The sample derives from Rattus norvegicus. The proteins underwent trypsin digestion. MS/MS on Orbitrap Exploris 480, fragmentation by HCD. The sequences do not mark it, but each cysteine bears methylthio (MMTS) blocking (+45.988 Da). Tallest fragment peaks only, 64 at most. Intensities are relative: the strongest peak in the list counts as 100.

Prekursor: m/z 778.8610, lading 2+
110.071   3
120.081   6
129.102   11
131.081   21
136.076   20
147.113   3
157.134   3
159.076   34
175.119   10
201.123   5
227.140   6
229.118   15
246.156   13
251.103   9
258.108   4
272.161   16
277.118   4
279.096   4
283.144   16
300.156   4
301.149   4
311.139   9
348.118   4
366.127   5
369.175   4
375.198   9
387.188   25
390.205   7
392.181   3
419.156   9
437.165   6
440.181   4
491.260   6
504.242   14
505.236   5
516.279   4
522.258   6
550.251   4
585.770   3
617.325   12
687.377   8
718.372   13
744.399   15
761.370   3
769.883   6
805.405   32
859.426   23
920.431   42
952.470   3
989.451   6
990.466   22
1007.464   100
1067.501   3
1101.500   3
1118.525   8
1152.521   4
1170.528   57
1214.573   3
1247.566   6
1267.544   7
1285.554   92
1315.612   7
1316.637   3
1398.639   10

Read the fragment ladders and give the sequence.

Neutral precursor mass: 1555.707 Da, from m/z 778.8610 at charge 2+.

The y series is read from the C-terminus and starts from water plus a proton (19.018):
y1 175.119: +156.101 = R
y2 246.156: +71.037 = A
y3 375.198: +129.042 = E
y4 504.242: +129.044 = E
y5 617.325: +113.083 = L/I
y6 718.372: +101.047 = T
y7 805.405: +87.033 = S
y8 920.431: +115.026 = D
y9 1007.464: +87.033 = S
y10 1170.528: +163.064 = Y
y11 1285.554: +115.026 = D
y12 1398.639: +113.085 = L/I
MH+ minus the last y ion: 158.08 = a gap that may be A + S, or G + T (this step gives no order)

b ladder from the N-terminus, baseline proton = 1.007:
b2 159.076: +158.069 = a gap that may be A + S, or G + T (this step gives no order)
b3 272.161: +113.085 = L/I
b4 387.188: +115.027 = D
b5 550.251: +163.063 = Y

What the steps support is (158.069 Da)LDYSDSTLEEAR; they leave the rest open. L stands for leucine or isoleucine, which have the same mass.

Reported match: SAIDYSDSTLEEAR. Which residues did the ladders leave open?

- SA: calculated 158.069, observed 158.069
Total: 1555.700 Da calculated, 1555.707 Da from the precursor.

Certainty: 99%
Assigned peaks: 131.081 is a2 | 136.076 is imm(Y) | 159.076 is b2 | 175.119 is y1 | 201.123 is int(ID-CO) | 229.118 is int(ID) | 246.156 is y2 | 251.103 is int(YS) | 272.161 is b3 | 279.096 is int(DY) | 300.156 is int(AID) | 348.118 is int(DYS-H2O) | 366.127 is int(DYS) | 369.175 is b4-H2O | 375.198 is y3 | 387.188 is b4 | 392.181 is int(IDY) | 504.242 is y4 | 522.258 is a5 | 550.251 is b5 | 585.770 is y10^2 | 617.325 is y5 | 718.372 is y6 | 805.405 is y7 | 920.431 is y8 | 989.451 is y9-H2O | 1007.464 is y9 | 1152.521 is y10-H2O | 1170.528 is y10 | 1267.544 is y11-H2O | 1285.554 is y11 | 1398.639 is y12